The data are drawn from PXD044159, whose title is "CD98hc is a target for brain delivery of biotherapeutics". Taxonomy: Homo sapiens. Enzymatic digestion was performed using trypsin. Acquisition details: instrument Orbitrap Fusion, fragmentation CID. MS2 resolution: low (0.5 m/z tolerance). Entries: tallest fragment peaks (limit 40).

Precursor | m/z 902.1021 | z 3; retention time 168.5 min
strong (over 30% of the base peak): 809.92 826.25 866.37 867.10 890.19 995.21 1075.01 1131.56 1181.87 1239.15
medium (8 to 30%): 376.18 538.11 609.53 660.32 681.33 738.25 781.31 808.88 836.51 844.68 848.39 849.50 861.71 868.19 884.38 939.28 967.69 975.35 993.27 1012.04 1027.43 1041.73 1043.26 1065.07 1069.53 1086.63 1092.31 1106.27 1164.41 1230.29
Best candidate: NLNTLC(+57.02)WAIGSISGAMHEEDEK(+229.16)
Match confidence: 99%
Chemical formula: C112[13C]4H183N30[15N]O39S2
Mass error: +0.3 ppm
Intensity explained: 59%
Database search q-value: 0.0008
From protein: Exportin-1 (XPO1, O14980)
Protein positions: 493-514
Observed mass: 2703.284 Da
Residues the ladder does not order: N1-L2, W7-A8, S13-G14, A15-E19, D20-E21
Matched peaks: [(376.18, "y1"), (609.53, "y8²⁺"), (681.33, "y10²⁺"), (738.25, "y11²⁺"), (781.31, "y12²⁺"), (809.92, "y13²⁺"), (836.51, "b16-H2O²⁺"), (866.37, "y14²⁺"), (884.38, "b7-H2O"), (995.21, "y16²⁺"), (1043.26, "b19²⁺"), (1069.53, "b9-NH3"), (1075.01, "y17²⁺"), (1086.63, "b9"), (1131.56, "y18²⁺"), (1181.87, "y19²⁺"), (1230.29, "y20-H2O²⁺ or b11"), (1239.15, "y20²⁺")]